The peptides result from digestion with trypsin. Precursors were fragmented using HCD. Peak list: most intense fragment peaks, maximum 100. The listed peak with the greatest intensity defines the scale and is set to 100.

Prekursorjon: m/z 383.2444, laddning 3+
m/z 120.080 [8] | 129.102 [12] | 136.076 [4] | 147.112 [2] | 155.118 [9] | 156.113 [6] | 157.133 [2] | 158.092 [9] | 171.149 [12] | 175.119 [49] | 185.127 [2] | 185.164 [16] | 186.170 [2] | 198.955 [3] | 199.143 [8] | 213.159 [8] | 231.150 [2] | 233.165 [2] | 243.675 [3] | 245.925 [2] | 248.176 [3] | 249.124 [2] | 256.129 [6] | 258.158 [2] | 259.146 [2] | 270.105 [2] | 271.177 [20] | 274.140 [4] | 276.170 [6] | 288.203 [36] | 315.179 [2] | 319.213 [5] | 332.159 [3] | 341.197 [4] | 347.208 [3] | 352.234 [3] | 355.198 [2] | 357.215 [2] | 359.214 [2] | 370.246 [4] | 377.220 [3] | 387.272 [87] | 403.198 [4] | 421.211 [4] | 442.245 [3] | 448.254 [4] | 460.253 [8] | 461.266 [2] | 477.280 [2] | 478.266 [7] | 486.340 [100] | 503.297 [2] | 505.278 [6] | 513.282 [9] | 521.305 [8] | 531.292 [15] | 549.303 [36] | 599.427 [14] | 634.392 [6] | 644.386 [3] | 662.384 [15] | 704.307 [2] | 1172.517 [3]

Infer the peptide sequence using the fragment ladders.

The precursor at m/z 383.2444, charge 3+, has a neutral mass of 1146.711 Da.

y series from the C-terminal end, starting value H2O + H+ (19.018):
y1 175.119: +156.101 = R
y2 288.203: +113.084 = L/I
y3 387.272: +99.069 = V
y4 486.340: +99.068 = V
y5 599.427: +113.087 = L/I
MH+ - last y ion: 548.29 = a gap of unknown composition

b series, read from the N-terminus, starting from a proton (1.007):
b2 276.170: +275.163 = a gap consistent with F + K
b3 377.220: +101.050 = T
b4 478.266: +101.046 = T
b5 549.303: +71.037 = A
b6 662.384: +113.081 = L/I

Together the steps give (275.163 Da)TTALVVLR, with each open stretch written as its mass. I and L are not distinguished.

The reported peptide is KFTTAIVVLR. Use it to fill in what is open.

275.163 Da is KF, whose residues add up to 275.163.
Whole peptide: calculated 1146.712 Da, measured 1146.711.

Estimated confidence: firm
Fragment assignments: imm. F = 120.080; internal AI-CO = 157.133; y1-NH3 = 158.092; internal VV-CO = 171.149; y1 = 175.119; internal AI = 185.127; internal IV-CO = 185.164; internal IV-CO iso1 = 186.170; internal VV = 199.143; internal IV = 213.159; y4++ = 243.675; a2 = 248.176; internal FT = 249.124; internal TTA-H2O = 256.129; b2-H2O = 258.158; b2-NH3 = 259.146; y2-NH3 = 271.177; internal TTA = 274.140; b2 = 276.170; y2 = 288.203; y3-NH3 = 370.246; b3 = 377.220; y3 = 387.272; internal FTTA = 421.211; b4-H2O = 460.253; b4 = 478.266; y4 = 486.340; a5 = 521.305; b5-H2O = 531.292; b5 = 549.303; y5 = 599.427; a6 = 634.392; b6 = 662.384